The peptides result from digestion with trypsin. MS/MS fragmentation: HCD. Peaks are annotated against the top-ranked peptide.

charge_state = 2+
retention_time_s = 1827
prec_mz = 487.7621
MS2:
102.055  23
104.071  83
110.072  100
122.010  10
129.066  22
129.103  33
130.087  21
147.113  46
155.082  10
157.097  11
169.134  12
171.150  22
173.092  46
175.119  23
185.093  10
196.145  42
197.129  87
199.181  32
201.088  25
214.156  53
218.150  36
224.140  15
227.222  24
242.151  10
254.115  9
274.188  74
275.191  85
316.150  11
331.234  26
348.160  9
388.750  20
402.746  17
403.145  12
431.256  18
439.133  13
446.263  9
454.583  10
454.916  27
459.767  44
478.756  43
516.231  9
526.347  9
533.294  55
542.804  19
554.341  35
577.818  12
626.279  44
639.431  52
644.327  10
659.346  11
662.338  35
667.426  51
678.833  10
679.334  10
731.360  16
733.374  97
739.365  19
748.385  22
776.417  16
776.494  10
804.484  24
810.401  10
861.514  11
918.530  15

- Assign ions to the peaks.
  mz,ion
733.374,y7
533.294,y5
214.156,a2
147.113,y1
626.279,b6-H2O
478.756,precursor-H2O++
218.150,y2
662.338,y6
129.103,y1-H2O
331.234,y3
102.055,immonium E
130.087,y1-NH3
739.365,b7-H2O
224.140,b2-H2O
403.145,int(AESD)
316.150,int(SDL)
242.151,b2
644.327,y6-H2O
810.401,b8-H2O
446.263,y4

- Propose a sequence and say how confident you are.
  QIAESDLAK
How sure: high

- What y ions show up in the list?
  y1, y2, y3, y4, y5, y6 and y7.

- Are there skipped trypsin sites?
  Zero.

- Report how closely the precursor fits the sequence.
  Taking 487.7613 as the calculated m/z, the error equals +1.7 ppm.